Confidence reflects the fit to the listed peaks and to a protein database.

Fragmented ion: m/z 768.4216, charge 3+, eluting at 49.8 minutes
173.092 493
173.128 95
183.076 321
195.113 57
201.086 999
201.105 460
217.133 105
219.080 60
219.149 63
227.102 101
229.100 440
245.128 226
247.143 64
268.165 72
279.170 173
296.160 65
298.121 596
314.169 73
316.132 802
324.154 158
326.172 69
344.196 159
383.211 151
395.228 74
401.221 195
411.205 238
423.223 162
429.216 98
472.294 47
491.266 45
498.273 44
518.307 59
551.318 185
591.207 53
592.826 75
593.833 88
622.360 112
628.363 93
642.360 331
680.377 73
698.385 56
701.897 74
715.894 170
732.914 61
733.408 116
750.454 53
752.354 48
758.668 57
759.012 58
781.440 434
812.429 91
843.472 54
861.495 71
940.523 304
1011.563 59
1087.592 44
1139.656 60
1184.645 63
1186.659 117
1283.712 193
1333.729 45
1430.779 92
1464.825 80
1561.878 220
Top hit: EAIPMSIPPEVKFNKPFVFL
Confidence: confident, 99%
Formula: C112H171N23O27S; Monoisotopic mass: 2302.2435 Da; Precursor error: -0.3 ppm; Cleavages seen: 10 of 19; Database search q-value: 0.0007; Protein: Alpha-1-antitrypsin (SERPINA1, P01009); Residues: 378-397
Assignments: a2 = 173.092; b2-H2O = 183.076; b2 = 201.086; y2 = 279.170; b3-H2O = 296.160; int. PMS-H2O = 298.121; b3 = 314.169; int. PMS = 316.132; int. PPE = 324.154; int. PEV = 326.172; int. PFV = 344.196; int. SIPP = 395.228; int. PPEV = 423.223; int. IPMS = 429.216; int. PFVF = 491.266; int. KFNK = 518.307; int. PPEVK = 551.318; y5 = 622.360; int. PPEVKF = 698.385; y12 2+ = 732.914; y6 = 750.454; y13 2+ = 781.440; y8 = 1011.563; y19 2+ = 1087.592; y9 = 1139.656; y12 = 1464.825; y13 = 1561.878

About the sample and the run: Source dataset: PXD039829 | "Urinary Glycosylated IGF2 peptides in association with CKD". Taxonomy: Homo sapiens. Experimental condition: material: urine; method: CE-MS/MS, Orbitrap Velos, positive mode, HCD. These are peptides measured without any protease digest.